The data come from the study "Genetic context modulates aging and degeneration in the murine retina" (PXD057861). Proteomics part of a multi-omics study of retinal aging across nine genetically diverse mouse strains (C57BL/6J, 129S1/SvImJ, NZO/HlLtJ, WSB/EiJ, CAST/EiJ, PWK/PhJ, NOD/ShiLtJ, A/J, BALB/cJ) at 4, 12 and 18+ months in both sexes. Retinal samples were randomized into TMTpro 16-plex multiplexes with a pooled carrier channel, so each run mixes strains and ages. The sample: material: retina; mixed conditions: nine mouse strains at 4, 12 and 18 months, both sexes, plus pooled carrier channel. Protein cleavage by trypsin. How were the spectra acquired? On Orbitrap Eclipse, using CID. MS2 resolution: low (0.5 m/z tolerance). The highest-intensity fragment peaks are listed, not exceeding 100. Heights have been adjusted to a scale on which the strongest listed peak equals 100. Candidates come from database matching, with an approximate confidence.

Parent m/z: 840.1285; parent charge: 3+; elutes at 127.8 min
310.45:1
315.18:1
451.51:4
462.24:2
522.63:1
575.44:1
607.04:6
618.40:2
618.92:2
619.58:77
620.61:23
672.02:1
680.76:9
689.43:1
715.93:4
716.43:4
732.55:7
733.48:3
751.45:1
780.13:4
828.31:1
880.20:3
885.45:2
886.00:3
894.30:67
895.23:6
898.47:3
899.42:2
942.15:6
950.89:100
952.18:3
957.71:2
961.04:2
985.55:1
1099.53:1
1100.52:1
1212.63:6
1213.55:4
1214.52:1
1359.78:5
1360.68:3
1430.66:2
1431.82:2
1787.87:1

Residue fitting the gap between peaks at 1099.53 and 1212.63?
With a residue mass of 113.08, leucine or isoleucine (L/I) matches the gap of 113.10.

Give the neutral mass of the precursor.
Computed: 2517.364 Da. Method: (m/z − 1.00728) × 3.

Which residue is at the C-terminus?
K, lysine.

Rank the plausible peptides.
{"[TMTpro]-TETDFSNLFAQDLLPAK[TMTpro]": 0.99}

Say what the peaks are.
- 451.51: y1
- 607.04: b8++
- 618.40: b3-H2O
- 619.58: y3
- 620.61: y3 13C
- 680.76: b9++
- 715.93: b10++
- 732.55: y4
- 751.45: b4
- 780.13: b11++
- 894.30: b13++
- 898.47: b5
- 899.42: b5 13C
- 950.89: b14++
- 985.55: b6
- 1099.53: b7
- 1212.63: b8
- 1213.55: b8 13C
- 1359.78: b9
- 1360.68: b9 13C